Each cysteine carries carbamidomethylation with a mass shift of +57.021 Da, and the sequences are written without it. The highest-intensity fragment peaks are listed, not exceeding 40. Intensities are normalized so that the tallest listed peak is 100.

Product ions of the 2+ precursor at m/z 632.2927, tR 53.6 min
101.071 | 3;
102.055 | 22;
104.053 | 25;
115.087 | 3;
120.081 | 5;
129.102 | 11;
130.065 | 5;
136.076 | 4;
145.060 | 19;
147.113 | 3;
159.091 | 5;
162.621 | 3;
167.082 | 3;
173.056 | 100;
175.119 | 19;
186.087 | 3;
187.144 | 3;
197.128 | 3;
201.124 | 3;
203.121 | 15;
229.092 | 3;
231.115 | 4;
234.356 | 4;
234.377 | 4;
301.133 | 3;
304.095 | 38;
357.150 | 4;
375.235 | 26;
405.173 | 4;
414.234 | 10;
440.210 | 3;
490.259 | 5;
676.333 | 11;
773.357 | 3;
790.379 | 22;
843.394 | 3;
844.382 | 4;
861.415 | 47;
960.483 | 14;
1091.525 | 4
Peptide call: [Carbamyl]-EMVANWDSLR
Confidence in the match: 99%
PTMs: carbamylation on the N-terminus
Formula: C53H82N16O18S
Precursor error: -0.4 ppm
Explained intensity: 82%
Bond coverage: 8 of 9
From protein: Leucine--tRNA ligase, cytoplasmic (LARS1, Q9P2J5)
Position in protein: 776-785
Observed mass: 1262.571 Da
Matched peaks: b1+ 173.06; y7+ 861.42; b2+ 304.10; y3+ 375.24; Imm-M 104.05; Imm-E 102.06; y6+ 790.38; y1+ 175.12; a1+ 145.06; internal MV-CO 203.12; y8+ 960.48; y5+ 676.33; y4+ 490.26; Imm-W 159.09; internal MV 231.12; y7-NH3+ 844.38; y9+ 1091.53; y6-NH3+ 773.36; internal AN 186.09; internal SL 201.12

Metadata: The biological material was derived from Homo sapiens. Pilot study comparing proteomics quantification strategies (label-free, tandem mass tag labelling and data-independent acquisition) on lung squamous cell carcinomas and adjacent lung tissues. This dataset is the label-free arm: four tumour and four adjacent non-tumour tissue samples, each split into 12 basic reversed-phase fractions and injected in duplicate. Sample conditions: material: lung tissue; clinical group: lung squamous cell carcinoma tumor; method: label-free LC-MS/MS, Q Exactive, basic reversed-phase fractionation; fraction: bRPLC fraction 12. The proteins underwent trypsin digestion. Peptide fragmentation: HCD.